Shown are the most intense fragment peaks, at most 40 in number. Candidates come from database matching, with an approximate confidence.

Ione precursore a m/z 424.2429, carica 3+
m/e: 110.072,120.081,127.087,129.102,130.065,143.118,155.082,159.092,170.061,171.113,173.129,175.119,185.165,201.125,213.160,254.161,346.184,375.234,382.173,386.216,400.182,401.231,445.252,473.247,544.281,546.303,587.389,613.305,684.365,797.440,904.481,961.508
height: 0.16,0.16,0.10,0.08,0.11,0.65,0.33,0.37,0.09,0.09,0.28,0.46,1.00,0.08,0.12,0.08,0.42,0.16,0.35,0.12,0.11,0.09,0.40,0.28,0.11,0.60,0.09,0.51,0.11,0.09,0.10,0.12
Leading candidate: IVPGSGTITVNGR, 0.70; LVPGSGTITVNGR, 0.30
The sequence fits with Ile and with Leu.
Precursor neutral mass: 1269.707 Da
Labelled peaks (top candidate):
127.087,PG-CO internal
155.082,PG internal
173.129,TV-CO internal
175.119,y1
185.165,a2
201.125,TV internal
213.160,b2
346.184,y3
400.182,PGSGT internal
445.252,y4
546.303,y5
904.481,y9
961.508,y10
Probable co-eluting peptide: RPFPDLASPNR (3+, m/z 423.89): b2 254.161, y3 386.216, b3 401.231, y4 473.247, y5 544.281, b5 613.305

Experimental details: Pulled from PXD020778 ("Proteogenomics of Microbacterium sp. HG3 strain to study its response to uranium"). Sample from Microbacterium sp. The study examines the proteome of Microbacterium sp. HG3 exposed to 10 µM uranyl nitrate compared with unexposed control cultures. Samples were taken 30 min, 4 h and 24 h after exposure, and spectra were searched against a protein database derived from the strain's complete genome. Conditions of this sample: strain: HG3. The protease here was trypsin. MS used: Q Exactive HF.